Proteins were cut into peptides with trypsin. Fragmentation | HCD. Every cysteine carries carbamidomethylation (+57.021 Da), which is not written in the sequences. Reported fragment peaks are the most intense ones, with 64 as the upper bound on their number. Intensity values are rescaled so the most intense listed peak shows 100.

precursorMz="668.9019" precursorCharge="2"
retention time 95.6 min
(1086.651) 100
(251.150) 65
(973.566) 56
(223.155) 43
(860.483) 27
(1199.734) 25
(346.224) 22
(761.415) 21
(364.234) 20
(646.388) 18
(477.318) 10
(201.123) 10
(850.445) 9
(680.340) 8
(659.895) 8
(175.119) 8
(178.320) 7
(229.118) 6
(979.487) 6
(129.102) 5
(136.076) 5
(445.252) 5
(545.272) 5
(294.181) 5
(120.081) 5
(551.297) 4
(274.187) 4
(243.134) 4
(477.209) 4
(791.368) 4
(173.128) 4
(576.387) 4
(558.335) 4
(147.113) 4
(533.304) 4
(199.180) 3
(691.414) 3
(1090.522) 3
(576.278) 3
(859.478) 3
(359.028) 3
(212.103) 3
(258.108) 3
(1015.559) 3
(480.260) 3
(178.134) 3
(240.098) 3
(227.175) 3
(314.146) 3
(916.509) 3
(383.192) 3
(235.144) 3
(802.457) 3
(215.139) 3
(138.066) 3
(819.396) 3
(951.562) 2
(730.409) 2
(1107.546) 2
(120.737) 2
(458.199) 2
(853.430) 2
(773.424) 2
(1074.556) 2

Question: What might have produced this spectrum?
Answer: HLILVDLTSVAR
Probability: 99%

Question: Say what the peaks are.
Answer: y10 at 1086.651; b2 at 251.150; y9 at 973.566; a2 at 223.155; y8 at 860.483; y11 at 1199.734; b3-H2O at 346.224; y7 at 761.415; b3 at 364.234; y6 at 646.388; b4 at 477.318; int. DL-CO at 201.123; precursor-H2O++ at 659.895; y1 at 175.119; int. DL at 229.118; b5 at 576.387; y5 at 533.304; int. LI-CO at 199.180; b6 at 691.414; int. LI at 227.175; int. LT at 215.139